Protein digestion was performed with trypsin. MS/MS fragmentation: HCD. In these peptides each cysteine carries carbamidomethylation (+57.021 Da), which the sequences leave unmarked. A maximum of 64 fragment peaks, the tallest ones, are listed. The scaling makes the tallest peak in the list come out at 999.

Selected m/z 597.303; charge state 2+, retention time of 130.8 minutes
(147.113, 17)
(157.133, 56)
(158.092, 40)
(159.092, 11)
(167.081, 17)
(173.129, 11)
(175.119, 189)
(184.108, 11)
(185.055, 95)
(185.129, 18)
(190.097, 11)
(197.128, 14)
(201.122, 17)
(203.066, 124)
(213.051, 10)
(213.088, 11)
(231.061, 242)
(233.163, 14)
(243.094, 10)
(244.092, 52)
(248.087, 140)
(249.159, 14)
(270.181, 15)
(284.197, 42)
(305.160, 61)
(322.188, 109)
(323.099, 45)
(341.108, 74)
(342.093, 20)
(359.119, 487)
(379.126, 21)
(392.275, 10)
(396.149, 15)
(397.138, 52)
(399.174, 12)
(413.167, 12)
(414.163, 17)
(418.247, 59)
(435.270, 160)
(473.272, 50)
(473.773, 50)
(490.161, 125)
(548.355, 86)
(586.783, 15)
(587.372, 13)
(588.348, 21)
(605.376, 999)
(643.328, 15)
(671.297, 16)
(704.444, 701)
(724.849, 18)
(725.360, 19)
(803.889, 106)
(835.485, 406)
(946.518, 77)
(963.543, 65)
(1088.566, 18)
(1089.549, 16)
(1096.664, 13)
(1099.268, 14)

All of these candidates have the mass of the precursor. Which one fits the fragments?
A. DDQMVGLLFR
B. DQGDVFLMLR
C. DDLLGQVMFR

A

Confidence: 99%
Labelled peaks:
mz,ion
175.119,y1+
322.188,y2+
435.270,y3+
548.355,y4+
605.376,y5+
704.444,y6+
835.485,y7+
418.247,y7++
963.543,y8+
231.061,b2+
359.119,b3+
490.161,b4+
158.092,y1-NH3+
305.160,y2-NH3+
588.348,y5-NH3+
946.518,y8-NH3+
213.051,b2-H2O+
341.108,b3-H2O+
342.093,b3-NH3+
203.066,a2+
244.092,internal DQ
270.181,internal VGL
284.197,internal GLL